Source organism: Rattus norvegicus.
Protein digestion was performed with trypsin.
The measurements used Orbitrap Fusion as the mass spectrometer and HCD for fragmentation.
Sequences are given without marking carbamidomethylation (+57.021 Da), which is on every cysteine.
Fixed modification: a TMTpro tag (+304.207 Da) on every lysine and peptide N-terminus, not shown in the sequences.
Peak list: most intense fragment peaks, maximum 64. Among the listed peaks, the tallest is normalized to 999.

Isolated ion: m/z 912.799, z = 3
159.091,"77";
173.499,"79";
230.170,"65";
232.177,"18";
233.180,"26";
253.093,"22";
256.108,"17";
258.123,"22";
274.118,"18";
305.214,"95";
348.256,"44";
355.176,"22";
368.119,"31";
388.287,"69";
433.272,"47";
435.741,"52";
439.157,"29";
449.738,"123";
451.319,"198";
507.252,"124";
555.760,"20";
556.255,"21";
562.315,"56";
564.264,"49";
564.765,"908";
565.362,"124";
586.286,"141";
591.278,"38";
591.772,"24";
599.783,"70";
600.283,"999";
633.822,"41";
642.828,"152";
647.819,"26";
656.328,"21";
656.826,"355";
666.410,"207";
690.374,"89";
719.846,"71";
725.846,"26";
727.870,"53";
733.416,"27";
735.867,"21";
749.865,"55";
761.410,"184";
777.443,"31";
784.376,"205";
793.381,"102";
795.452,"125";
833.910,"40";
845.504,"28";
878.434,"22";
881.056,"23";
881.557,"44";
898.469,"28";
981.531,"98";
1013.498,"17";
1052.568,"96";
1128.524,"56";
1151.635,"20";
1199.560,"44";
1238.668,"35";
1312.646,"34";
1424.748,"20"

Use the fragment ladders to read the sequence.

Since the precursor at m/z 912.799 has charge 3+, its neutral mass is 2735.375 Da.

y-ion series, C-terminus onward, starting at 19.018 (water plus a proton):
y1 451.319: +432.301 = K(+304.21)
y2 565.362: +114.043 = N
y3 666.410: +101.048 = T
y4 795.452: +129.042 = E
y5 981.531: +186.079 = W
y6 1052.568: +71.037 = A
y7 1151.635: +99.067 = V
y8 1238.668: +87.033 = S
y9 1424.748: +186.080 = W
Delta (MH+ - last y): 1311.63 = a gap (residues unknown)

In the b series, reading runs from the N-terminus and begins at a proton (1.007):
b1 433.272: +432.265 = Q with the terminal +304.21
b2 562.315: +129.043 = E
b3 690.374: +128.059 = Q
b4 761.410: +71.036 = A
b5 898.469: +137.059 = H
b6 1013.498: +115.029 = D
b7 1128.524: +115.026 = D
b8 1199.560: +71.036 = A
b9 1312.646: +113.086 = L/I

The spectrum is assigned to QEQAHDDAIWSVAWETNK, calculated mass 2735.380 Da. The mass differences alone cannot distinguish L from I.

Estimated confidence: near certain
Peak labels: Imm-W (159.091), HD internal (253.093), WS-18 internal (256.108), AW internal (258.123), WS internal (274.118), intact tag (305.214), HDD internal (368.119), b(1) (433.272), AHDD internal (439.157), b(5)^2 (449.738), y(1) (451.319), b(6)^2 (507.252), b(7)-18^2 (555.760), b(7)-17^2 (556.255), b(2) (562.315), b(7)^2 (564.765), y(2) (565.362), b(8)-18^2 (591.278), b(8)-17^2 (591.772), b(8)^2 (600.283), b(9)-18^2 (647.819), b(9)^2 (656.826), y(3) (666.410), b(3) (690.374), a(4) (733.416), b(10)^2 (749.865), b(4) (761.410), y(4)-18 (777.443), b(11)-18^2 (784.376), b(11)^2 (793.381), y(4) (795.452), b(12)-18^2 (833.910), b(13)^2 (878.434), b(5) (898.469), y(5) (981.531), b(6) (1013.498), y(6) (1052.568), b(7) (1128.524), y(7) (1151.635), b(8) (1199.560), y(8) (1238.668), b(9) (1312.646), y(9) (1424.748)